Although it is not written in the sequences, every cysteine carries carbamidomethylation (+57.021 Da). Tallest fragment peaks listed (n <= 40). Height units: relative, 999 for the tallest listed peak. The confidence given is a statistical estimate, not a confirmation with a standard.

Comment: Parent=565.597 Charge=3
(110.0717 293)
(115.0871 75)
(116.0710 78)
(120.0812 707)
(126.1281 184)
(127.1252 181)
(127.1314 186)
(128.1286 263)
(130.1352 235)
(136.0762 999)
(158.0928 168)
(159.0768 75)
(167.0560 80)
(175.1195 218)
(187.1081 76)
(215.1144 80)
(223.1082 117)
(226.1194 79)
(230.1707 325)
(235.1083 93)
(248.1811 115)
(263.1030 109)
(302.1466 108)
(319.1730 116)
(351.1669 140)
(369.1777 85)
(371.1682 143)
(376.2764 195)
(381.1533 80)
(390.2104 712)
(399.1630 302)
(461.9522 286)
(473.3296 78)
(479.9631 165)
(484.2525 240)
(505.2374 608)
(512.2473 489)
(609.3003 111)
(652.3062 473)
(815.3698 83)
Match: SSSHLPPSSYFN(deam)ASGR
Probability correct: 99%
Formula: C73H107N21O26
Monoisotopic mass: 1693.7696 Da
Residues the ladder does not order: S1-H4, P7-S9, S14-G15
What each peak is:
110.0717,Imm-H
120.0812,Imm-F
136.0762,Imm-Y
158.0928,y1-NH3
159.0768,internal-AS
175.1195,y1
215.1144,y2-NH3
235.1083,internal-FN(deam)-CO
263.1030,internal-FN(deam)
302.1466,y3-NH3
319.1730,y3
369.1777,internal-PPSS
371.1682,a4
381.1533,b4-H2O
390.2104,y4
399.1630,b4
484.2525,a5
505.2374,y5
512.2473,b5
609.3003,b6
652.3062,y6
815.3698,y7

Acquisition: organism=Mus musculus. Sample details: strain: C57BL/6J; material: pancreatic islets.